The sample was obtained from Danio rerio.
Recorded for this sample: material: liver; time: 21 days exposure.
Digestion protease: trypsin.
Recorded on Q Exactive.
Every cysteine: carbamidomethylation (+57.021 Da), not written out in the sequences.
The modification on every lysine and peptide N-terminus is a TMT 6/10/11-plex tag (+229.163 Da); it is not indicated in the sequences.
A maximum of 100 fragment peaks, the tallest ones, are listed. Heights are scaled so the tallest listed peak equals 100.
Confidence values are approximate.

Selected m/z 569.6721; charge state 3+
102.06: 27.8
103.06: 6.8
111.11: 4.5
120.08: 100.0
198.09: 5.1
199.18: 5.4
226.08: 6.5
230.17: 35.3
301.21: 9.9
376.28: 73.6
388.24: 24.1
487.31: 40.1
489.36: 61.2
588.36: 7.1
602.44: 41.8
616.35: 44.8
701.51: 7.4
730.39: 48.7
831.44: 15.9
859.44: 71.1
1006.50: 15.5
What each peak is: y1 +K (376.28) | y2 +L (489.36) | y3 +L (602.44) | y4 +V (701.51) | b1 +A (301.21) | b2 +S (388.24) | b3 +V (487.31) | b4 +E (616.35) | b5 +N (730.39) | b6 +E (859.44) | b7 +F (1006.50) | a4 (588.36) | a6 (831.44) | imm E (102.06) | imm F (120.08) | tag ion (230.17)
Interpretation: ASVENEFVLLK, 99%
PTMs: only the fixed ones; Formula: C73[13C]8H133N15[15N]2O22; Precursor error: -4.4 ppm; Bonds covered: 10 of 10; Species: Danio rerio